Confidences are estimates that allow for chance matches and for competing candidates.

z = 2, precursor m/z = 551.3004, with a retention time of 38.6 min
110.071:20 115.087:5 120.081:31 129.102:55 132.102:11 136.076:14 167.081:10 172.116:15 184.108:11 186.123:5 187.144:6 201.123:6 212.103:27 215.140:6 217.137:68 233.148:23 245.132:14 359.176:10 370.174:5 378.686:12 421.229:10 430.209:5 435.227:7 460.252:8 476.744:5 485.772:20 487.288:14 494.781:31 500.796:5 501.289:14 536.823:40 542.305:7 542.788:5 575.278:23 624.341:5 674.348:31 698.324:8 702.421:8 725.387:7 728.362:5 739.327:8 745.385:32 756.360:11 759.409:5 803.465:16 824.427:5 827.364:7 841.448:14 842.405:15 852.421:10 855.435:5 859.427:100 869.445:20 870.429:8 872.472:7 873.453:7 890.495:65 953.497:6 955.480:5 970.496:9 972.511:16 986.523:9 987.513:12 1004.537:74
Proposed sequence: PNSTERAITI (99%)
Calculated monoisotopic mass: 1100.5826 Da
Share of listed intensity explained: 33%
Bond coverage: 7 of 9
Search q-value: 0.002
Precursor neutral mass: 1100.586 Da
Residues the ladder does not order: E5-A7
Explained peaks: y1 (132.102), a2 (184.108), b2 (212.103), y2-H2O (215.140), y2 (233.148), b7-NH3++ (370.174), b7++ (378.686), b8++ (435.227), b9-H2O++ (476.744), precursor-NH3++ (542.788), y6 (702.421), b7 (756.360), y7 (803.465), a8 (841.448), b8-NH3 (852.421), b8 (869.445), y8 (890.495), b9 (970.496), y9-H2O (986.523), y9-NH3 (987.513), y9 (1004.537)
Another precursor seems to contribute: MLNAVDRDAV/2 at m/z 552.28, with b2 (245.132), b3 (359.176), b4 (430.209), y4 (460.252), y5 (575.278), y6 (674.348), y7 (745.385), y8 (859.427), y9 (972.511)

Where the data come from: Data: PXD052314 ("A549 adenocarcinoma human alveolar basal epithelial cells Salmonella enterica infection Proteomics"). Organisms in this study: Escherichia coli and Homo sapiens. Experimental condition: strain: A549; material: cells. No protease step here; the peptides were measured undigested. The peptide ions were fragmented by HCD; the mass spectrometer was Orbitrap Exploris 480.